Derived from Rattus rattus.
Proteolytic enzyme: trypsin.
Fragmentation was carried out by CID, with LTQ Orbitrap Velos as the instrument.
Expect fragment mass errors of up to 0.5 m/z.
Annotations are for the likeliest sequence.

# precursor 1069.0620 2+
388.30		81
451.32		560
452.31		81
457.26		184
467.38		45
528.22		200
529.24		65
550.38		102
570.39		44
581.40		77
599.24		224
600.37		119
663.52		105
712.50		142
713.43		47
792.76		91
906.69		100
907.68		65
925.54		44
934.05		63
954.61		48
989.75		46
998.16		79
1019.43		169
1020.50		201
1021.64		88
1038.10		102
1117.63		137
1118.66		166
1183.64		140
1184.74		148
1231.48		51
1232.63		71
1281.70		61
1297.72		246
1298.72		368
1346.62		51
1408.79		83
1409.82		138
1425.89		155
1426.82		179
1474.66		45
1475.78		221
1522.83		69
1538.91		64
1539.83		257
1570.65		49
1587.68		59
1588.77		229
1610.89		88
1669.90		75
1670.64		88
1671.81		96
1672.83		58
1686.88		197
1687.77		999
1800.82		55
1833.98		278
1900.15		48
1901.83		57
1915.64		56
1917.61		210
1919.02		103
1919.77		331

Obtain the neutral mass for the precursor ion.
In daltons, 2136.109, from (m/z − 1.00728) × 2.

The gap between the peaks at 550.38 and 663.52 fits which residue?
That is a gap of 113.14, so it matches leucine or isoleucine (L/I) (residue mass 113.08).

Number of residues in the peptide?
Residues: 16.

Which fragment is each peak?
451.32 → y1
550.38 → y2
663.52 → y3
906.69 → y5
1020.50 → y6
1183.64 → y7
1297.72 → y8
1425.89 → y9
1538.91 → y10
457.26 → b4
528.22 → b5
599.24 → b6
712.50 → b7
954.61 → b9
1117.63 → b10
1231.48 → b11
1474.66 → b13
1587.68 → b14
1686.88 → b15
1408.79 → y9-NH3
581.40 → b6-H2O
1570.65 → b14-NH3
1669.90 → b15-NH3
452.31 → y1 M+1
529.24 → b5 M+1
907.68 → y5 M+1
1021.64 → y6 M+1

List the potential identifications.
(ac)-TQQGAALQNYNNELVK(itraq8)
Confidence in the match: 0.99

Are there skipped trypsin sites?
It has none.

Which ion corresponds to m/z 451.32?
The ion observed at m/z 451.32 is y1. It represents the last residue (K), charge 1+.

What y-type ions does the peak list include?
y1, y2, y3, y5, y6, y7, y8, y9 and y10.

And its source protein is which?
Sjogren's syndrome nuclear autoantigen 1 (Predicted), isoform CRA_b (Ssna1_predicted, A6JT28, Rattus norvegicus), residues 2 to 17.